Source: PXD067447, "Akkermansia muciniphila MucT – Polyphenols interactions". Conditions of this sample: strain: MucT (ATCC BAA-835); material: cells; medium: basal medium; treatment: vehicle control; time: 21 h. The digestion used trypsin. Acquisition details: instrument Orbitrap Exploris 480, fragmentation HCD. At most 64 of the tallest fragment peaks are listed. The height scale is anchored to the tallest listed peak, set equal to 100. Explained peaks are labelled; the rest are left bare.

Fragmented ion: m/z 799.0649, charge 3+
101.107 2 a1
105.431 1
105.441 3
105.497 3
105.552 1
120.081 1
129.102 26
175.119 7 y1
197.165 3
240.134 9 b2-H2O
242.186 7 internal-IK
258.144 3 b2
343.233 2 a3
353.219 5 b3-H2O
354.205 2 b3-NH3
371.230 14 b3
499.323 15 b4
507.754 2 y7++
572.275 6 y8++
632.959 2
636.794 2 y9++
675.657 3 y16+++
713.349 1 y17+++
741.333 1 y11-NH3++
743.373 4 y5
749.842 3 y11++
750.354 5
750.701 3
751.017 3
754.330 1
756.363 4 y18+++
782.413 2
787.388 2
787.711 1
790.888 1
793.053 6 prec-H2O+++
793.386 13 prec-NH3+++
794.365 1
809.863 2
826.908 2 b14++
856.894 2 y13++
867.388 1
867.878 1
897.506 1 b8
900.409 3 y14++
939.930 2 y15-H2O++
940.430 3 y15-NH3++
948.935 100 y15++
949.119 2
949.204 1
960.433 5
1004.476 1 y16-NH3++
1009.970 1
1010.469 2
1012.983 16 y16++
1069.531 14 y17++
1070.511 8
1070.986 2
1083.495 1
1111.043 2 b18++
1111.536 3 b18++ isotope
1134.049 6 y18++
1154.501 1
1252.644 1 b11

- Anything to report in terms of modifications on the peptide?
  None.

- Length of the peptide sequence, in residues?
  19 residues.

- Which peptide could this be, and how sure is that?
  KEIKPSDVPEEERDYYLER [secure, 99%]